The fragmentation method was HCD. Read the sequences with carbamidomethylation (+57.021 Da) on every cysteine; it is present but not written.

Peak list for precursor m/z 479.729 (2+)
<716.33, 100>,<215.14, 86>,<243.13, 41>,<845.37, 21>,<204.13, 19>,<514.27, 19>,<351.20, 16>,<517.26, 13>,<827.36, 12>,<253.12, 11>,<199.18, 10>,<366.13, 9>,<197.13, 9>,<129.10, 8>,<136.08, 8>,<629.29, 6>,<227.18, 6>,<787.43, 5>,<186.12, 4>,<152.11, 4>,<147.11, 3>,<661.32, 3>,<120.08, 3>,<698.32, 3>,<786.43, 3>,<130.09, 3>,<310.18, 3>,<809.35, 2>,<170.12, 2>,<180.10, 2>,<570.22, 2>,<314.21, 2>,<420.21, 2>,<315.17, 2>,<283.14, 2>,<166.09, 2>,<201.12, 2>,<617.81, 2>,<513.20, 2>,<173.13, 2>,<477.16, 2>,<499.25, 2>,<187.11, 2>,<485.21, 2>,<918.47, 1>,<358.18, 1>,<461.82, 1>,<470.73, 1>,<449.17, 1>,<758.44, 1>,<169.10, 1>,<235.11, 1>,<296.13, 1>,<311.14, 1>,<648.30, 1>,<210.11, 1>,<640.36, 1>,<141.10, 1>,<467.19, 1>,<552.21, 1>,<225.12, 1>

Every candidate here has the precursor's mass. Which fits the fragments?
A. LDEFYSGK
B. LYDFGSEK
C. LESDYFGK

Option C, LESDYFGK. Matched b and y ions stand at 3 for A, 3 for B and 8 for C.

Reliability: secure
Labelled peaks: imm. F 120.08 | y1-H2O 129.10 | y1-NH3 130.09 | imm. Y 136.08 | y1 147.11 | y2-H2O 186.12 | y2-NH3 187.11 | y2 204.13 | a2 215.14 | b2-H2O 225.12 | b2 243.13 | int(YF-CO) 283.14 | int(YF) 311.14 | y3 351.20 | int(SDY) 366.13 | precursor-H2O²⁺ 470.73 | int(SDYF) 513.20 | y4 514.27 | y5 629.29 | y6-H2O 698.32 | y6 716.33 | y7-H2O 827.36 | y7 845.37